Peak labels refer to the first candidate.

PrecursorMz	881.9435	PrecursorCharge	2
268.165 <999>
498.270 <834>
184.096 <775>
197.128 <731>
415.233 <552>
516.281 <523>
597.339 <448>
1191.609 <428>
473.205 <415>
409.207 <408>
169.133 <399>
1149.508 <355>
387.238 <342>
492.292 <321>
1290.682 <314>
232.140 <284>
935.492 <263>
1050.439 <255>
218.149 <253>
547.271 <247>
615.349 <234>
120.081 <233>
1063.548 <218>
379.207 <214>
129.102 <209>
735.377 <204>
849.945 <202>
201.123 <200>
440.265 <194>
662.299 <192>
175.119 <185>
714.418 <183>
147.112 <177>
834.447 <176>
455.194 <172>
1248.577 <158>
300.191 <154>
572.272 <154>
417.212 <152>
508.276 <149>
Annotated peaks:
- y1+ +R, 175.119
- y2+ +G, 232.140
- y3+ +F, 379.207
- y4+ +L, 492.292
- y6+ +QD, 735.377
- y7+ +V, 834.447
- y8+ +T, 935.492
- y9+ +Q, 1063.548
- y10+ +Q, 1191.609
- y11+ +V, 1290.682
- b3+ +M(ox)PK(succ), 473.205
- b4+ +V, 572.272
- b3-CH4SO+, 409.207
- b3-H2O+, 455.194
- b4-CH4SO+, 508.276
- p-CH4SO++, 849.945
- imm. F, 120.081
Call: M(ox)PK(succ)VQQTVQDLFGR - 99%
Modifications: oxidation on M1 and succinylation on K3; Molecular formula: C76H123N21O25S; Mass error: +0.3 ppm; Matched intensity: 34%; Bonds covered: 10 of 13; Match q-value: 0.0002; Protein match: Stress-70 protein, mitochondrial (Hspa9, P38647); Location: 392-405; Neutral mass: 1761.872 Da; Stretches of unproven order: M1-K3, Q9-D10

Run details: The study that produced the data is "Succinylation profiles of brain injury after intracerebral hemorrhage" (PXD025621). Taxonomy: Mus musculus. Brain tissue lysed in urea buffer with nicotinamide and trichostatin A, trypsin-digested, succinyllysine peptides enriched with antibody beads, C18 ZipTip desalting; EASY-nLC 1200 reverse-phase gradient, Q Exactive HF(-X) data-dependent HCD, label-free quantification. Digestion: trypsin. Mass spectrometer: Q Exactive HF. Fragmentation method: HCD.